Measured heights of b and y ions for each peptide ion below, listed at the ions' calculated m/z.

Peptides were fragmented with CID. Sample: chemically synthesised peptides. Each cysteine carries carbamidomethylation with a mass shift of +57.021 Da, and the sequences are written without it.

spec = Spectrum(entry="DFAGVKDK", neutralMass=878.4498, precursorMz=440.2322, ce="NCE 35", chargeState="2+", MZ=[147.113,245.155,262.140,263.103,273.666,309.184,309.666,334.140,382.719,390.235,391.161,489.303,490.230,546.325,617.362,618.325,733.352], h=[5,2,6,48,1,13,3,11,71,12,9,9,7,64,100,28,14], assignment=["y1","y4++","y2","b2","y5++","y6++","b6++","b3","y7++","y3","b4","y4","b5","y5","y6","b6","b7"])

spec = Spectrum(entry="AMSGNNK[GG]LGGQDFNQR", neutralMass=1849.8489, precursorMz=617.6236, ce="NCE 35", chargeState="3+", MZ=[203.085,303.178,404.191,417.220,432.702,461.181,465.727,494.237,517.754,522.748,564.289,575.224,586.777,638.823,644.291,679.316,695.845,752.866,781.377,807.374,817.362,824.893,864.396,921.417,930.446,987.468], h=[2,1,2,4,2,5,2,1,5,1,7,2,5,3,5,10,3,2,10,3,5,100,3,9,3,1], assignment=["b2","y2","y6++","y3","y7++","b5","b8++","b9++","y9++","b10++","y4","b6","b11++","y10++","b12++","y5","y11++","y12++","y13++","y6","b7","y14++","y7","y8","b8","b9"])

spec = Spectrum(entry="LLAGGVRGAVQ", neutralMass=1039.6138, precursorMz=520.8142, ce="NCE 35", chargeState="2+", MZ=[147.076,227.175,246.145,298.213,355.234,374.203,398.245,407.730,412.255,447.780,464.272,511.324,530.305,629.373,667.425,686.394,724.446,743.416,795.484,814.453,894.552,927.537], h=[2,32,17,8,4,5,4,29,4,16,7,19,14,6,13,13,1,33,38,100,80,2], assignment=["y1","b2","y2","b3","b4","y4","b9++","y9++","b5","b10++","y10++","b6","y5","y6","b7","y7","b8","y8","b9","y9","b10","y10"])

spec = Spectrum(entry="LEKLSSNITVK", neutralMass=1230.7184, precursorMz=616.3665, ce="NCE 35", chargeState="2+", MZ=[243.134,246.181,329.692,347.229,371.229,431.256,460.313,484.313,495.303,543.314,559.824,571.345,574.356,658.377,661.388,748.420,772.420,861.504,885.504,986.552,989.599,1085.620], h=[5,2,1,5,9,1,2,33,100,2,13,6,5,1,14,80,2,68,6,3,16,10], assignment=["b2","y2","b6++","y3","b3","y8++","y4","b4","y9++","b10++","y10++","b5","y5","b6","y6","y7","b7","y8","b8","b9","y9","b10"])

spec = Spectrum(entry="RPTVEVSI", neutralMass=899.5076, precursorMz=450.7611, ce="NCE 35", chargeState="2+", MZ=[132.102,219.134,254.161,318.202,341.698,355.209,385.214,454.277,583.320,647.361,682.388,769.420], h=[8,64,6,10,16,1,73,3,20,2,100,60], assignment=["y1","y2","b2","y3","b6++","b3","b7++","b4","b5","y6","b6","b7"])

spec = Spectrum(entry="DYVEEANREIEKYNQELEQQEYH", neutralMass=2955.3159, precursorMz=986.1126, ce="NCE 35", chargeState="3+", MZ=[279.098,319.140,378.166,448.183,473.717,489.220,507.209,576.241,602.267,610.283,636.251,674.804,704.300,707.288,738.852,740.821,804.868,820.384,821.331,833.342,869.389,877.405,925.931,941.434,946.427,977.432,1005.956,1062.498,1068.503,1075.469,1106.475,1125.525,1127.019,1161.043,1191.048,1203.528,1219.559,1225.565,1255.078,1290.086,1317.571,1319.599,1339.620,1348.602,1401.130,1421.152,1476.697,1480.634,1608.729,1639.760,1737.771,1753.803,1881.861], h=[2,15,4,10,2,2,3,8,1,3,4,1,14,5,8,6,27,45,15,37,14,29,10,26,49,7,14,14,5,30,31,10,37,21,34,12,79,13,27,29,35,100,11,99,82,3,18,22,3,4,2,2,1], assignment=["b2","y2","b3","y3","y7++","b8++","b4","y4","y9++","b10++","b5","b11++","y5","b6","b12++","y11++","y12++","b13++","b7","y6","y13++","b14++","y14++","b15++","y7","b8","b16++","b17++","y16++","y8","b9","y17++","b18++","y18++","b19++","y9","b10","y19++","b20++","y20++","y10","b21++","y21++","b11","b22++","y22++","b12","y11","y12","b13","y13","b14","b15"])

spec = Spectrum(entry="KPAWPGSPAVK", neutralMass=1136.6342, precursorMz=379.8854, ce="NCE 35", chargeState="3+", MZ=[147.113,207.639,226.155,242.139,251.155,290.666,317.218,319.176,328.192,362.692,414.271,483.271,496.272,501.303,558.325,637.346,655.377,724.378], h=[5,20,12,29,7,12,2,100,61,61,41,73,15,20,27,22,10,7], assignment=["y1","y4++","b2","b4++","y5++","b5++","y3","b6++","y7++","b7++","y4","b4","b10++","y5","y6","b6","y7","b7"])